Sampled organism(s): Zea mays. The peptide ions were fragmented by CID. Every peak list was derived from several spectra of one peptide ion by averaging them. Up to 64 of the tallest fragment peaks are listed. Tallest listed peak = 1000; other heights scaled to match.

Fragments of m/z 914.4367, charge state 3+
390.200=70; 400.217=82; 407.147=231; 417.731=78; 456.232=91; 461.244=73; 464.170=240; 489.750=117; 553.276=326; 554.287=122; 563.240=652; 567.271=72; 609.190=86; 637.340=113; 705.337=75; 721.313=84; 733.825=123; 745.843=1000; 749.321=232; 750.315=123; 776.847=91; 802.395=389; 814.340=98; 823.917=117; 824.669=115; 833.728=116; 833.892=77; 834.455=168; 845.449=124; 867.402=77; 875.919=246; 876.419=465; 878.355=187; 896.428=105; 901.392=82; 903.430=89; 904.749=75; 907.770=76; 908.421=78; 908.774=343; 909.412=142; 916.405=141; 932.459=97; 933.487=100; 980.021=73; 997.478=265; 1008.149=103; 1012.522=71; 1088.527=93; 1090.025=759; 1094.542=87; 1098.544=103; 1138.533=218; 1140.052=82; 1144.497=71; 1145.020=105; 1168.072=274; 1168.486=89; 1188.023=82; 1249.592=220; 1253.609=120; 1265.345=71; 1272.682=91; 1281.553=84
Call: NEYGVWEIFLPNN(+0.98)ADGSPAIPHGSR [0.55] or NEYGVWEIFLPN(+0.98)NADGSPAIPHGSR [0.40]
Localization is not certain.
Marked peaks (best match): 390.200 is int(EIF), 407.147 is b_3, 417.731 is y_8(2+), 456.232 is y_4, 461.244 is y_9(2+), 464.170 is b_4, 489.750 is y_10(2+), 553.276 is y_5, 554.287 is y_5 M+1, 563.240 is b_5, 721.313 is a_6, 745.843 is y_15(2+), 749.321 is b_6, 750.315 is b_6 M+1, 802.395 is y_16(2+), 834.455 is y_8, 867.402 is y_17-NH3(2+), 875.919 is y_17(2+), 876.419 is y_24(3+), 878.355 is b_7, 908.421 is prec-H2O(3+), 908.774 is prec-NH3(3+), 932.459 is y_18(2+), 1090.025 is y_20(2+), 1138.533 is b_9, 1168.072 is y_22(2+), 1249.592 is y_23(2+)